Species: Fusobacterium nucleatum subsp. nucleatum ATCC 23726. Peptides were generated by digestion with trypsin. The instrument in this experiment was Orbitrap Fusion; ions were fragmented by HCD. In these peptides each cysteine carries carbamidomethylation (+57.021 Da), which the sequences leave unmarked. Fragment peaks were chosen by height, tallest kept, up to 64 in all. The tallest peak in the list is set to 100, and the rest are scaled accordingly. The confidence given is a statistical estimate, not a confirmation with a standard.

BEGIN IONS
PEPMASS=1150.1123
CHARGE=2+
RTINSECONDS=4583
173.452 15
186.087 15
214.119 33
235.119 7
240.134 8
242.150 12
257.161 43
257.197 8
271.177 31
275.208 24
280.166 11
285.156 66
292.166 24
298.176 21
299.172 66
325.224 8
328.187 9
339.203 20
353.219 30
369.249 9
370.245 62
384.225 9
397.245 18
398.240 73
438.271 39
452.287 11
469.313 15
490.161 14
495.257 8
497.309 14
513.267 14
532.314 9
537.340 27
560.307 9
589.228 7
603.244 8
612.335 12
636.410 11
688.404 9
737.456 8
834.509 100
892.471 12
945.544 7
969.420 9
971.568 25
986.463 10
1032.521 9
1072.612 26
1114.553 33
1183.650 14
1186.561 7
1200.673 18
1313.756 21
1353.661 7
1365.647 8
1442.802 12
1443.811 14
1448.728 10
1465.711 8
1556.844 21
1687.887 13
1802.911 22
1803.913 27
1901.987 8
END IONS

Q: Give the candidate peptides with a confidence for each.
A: {"VGGALVDMNEIQTHPTVVYKK": "very strong"}

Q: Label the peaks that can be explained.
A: 275.208 (y2); 438.271 (y3); 537.340 (y4); 636.410 (y5); 737.456 (y6); 834.509 (y7); 971.568 (y8); 1072.612 (y9); 1200.673 (y10); 1313.756 (y11); 1442.802 (y12); 1556.844 (y13); 1687.887 (y14); 1802.911 (y15); 1901.987 (y16); 214.119 (b3); 285.156 (b4); 398.240 (b5); 497.309 (b6); 612.335 (b7); 986.463 (b10); 1465.711 (b14); 257.197 (y2-H2O); 1183.650 (y10-NH3); 257.161 (a4); 370.245 (a5); 469.313 (a6); 186.087 (internal GGA); 235.119 (internal HP); 242.150 (internal IQ); 280.166 (internal PTV-H2O); 292.166 (internal YK); 298.176 (internal PTV); 299.172 (internal GGAL); 328.187 (internal LVD); 397.245 (internal PTVV); 490.161 (internal DMNE); 560.307 (internal PTVVY); 688.404 (internal PTVVYK); 1443.811 (y12 isotope); 1803.913 (y15 isotope)

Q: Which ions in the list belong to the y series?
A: y2, y3, y4, y5, y6, y7, y8, y9, y10, y11, y12, y13, y14, y15 and y16.

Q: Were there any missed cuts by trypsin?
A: 1 in total, after K20.